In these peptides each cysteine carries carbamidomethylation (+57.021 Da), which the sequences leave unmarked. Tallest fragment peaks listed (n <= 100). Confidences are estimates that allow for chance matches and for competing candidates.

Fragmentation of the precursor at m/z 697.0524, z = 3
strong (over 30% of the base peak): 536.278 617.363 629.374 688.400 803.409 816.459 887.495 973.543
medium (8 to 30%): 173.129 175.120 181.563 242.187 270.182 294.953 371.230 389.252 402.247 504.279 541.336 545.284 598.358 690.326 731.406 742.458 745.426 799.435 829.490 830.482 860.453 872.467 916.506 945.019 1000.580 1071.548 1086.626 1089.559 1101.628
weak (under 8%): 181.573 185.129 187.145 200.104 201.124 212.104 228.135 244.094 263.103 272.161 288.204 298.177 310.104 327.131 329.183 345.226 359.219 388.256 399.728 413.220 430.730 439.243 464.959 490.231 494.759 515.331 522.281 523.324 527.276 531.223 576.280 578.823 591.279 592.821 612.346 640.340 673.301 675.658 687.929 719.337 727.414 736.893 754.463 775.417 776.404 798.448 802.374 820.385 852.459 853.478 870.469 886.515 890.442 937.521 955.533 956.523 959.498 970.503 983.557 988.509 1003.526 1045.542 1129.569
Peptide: VTPPAFYNIIGSSINIGK[+42.0106]R 99%
Cleavages seen: 13 of 18
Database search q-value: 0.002
From protein: Alpha-1,2-mannosyltransferase MNN5 (MNN5, P46982)
Protein's organism: Saccharomyces cerevisiae
Fragment matches:
| m/z | ion |
|---|---|
| 887.495 | y16-H2O^2 |
| 973.543 | y9 |
| 629.374 | y5 |
| 504.279 | int YNII |
| 690.326 | int PPAFYN |
| 402.247 | y3 |
| 1086.626 | y10 |
| 175.120 | y1 |
| 270.182 | a3 |
| 945.019 | y17^2 |
| 742.458 | y6 |
| 829.490 | y7 |
| 173.129 | a2 |
| 371.230 | int IIGS |
| 1003.526 | b9 |
| 890.442 | b8 |
| 515.331 | y4 |
| 201.124 | b2 |
| 956.523 | y9-NH3 |
| 413.220 | int PPAF |
| 955.533 | y9-H2O |
| 776.404 | b7 |
| 576.280 | int PPAFY |
| 298.177 | b3 |
| 612.346 | y5-NH3 |
| 345.226 | y2 |

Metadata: Organism of origin: Saccharomyces cerevisiae. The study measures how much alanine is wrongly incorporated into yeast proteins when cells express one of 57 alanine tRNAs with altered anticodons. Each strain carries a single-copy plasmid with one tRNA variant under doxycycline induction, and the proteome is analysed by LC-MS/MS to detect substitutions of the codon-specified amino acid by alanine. Bead-beating lysis, reduction/alkylation, LysC digestion (or Sulfo-NHS acetylation plus trypsin for Lys variants), C18 stage-tip desalting; C18 nanoLC 95-min gradient, Orbitrap Eclipse data-dependent HCD MS/MS. Conditions of this sample: material: cells; medium: medium lacking leucine and uracil. Cleavage enzyme: trypsin. MS instrument: Orbitrap Eclipse | fragmentation: HCD.